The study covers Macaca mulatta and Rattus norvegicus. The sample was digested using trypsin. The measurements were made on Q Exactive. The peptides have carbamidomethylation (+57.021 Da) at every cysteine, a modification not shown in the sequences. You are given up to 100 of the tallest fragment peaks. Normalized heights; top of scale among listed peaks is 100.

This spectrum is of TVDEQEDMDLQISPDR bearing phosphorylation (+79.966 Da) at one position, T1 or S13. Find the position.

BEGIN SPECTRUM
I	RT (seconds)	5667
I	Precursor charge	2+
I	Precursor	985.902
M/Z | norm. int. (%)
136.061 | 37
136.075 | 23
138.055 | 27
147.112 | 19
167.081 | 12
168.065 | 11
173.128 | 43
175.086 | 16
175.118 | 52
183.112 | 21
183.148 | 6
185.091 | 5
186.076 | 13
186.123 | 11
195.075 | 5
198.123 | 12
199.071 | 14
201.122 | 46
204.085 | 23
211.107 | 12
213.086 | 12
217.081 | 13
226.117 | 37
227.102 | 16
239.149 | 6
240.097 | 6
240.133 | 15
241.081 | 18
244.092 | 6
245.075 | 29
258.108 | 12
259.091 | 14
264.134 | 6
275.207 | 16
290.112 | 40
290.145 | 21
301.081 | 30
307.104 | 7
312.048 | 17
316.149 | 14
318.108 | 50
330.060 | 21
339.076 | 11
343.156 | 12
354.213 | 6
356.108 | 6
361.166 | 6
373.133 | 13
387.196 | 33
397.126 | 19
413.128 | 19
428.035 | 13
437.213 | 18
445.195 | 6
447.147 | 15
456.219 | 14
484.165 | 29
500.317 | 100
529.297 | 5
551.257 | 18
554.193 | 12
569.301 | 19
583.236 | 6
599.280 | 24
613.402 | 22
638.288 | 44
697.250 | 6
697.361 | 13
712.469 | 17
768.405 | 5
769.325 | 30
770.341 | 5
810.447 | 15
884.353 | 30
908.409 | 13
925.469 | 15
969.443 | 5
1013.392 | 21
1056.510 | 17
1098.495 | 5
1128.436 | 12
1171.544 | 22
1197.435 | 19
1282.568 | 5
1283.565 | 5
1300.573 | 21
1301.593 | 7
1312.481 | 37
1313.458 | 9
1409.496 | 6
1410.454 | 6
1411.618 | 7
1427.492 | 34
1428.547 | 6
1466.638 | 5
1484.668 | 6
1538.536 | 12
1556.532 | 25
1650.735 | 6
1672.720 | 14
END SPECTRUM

The evidence from b2 at 201.122, b3 at 316.149 and y4 at 554.193 fits S13 and not T1. The modification sits at S13, so the peptide is TVDEQEDMDLQIS[+79.9663]PDR.

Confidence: near certain, 99%
Ions assigned: a2 = 173.128, y1 = 175.118, b2-H2O = 183.112, b2 = 201.122, y2 = 290.145, b3 = 316.149, int(DEQ) = 373.133, y3 = 387.196, b4 = 445.195, y4-H3PO4 = 456.219, y4 = 554.193, y5-H3PO4 = 569.301, y6-H3PO4 = 697.361, y7-H3PO4 = 810.447, y8-H3PO4 = 925.469, y9-H3PO4 = 1056.510, y10-H3PO4 = 1171.544, y11-H3PO4 = 1300.573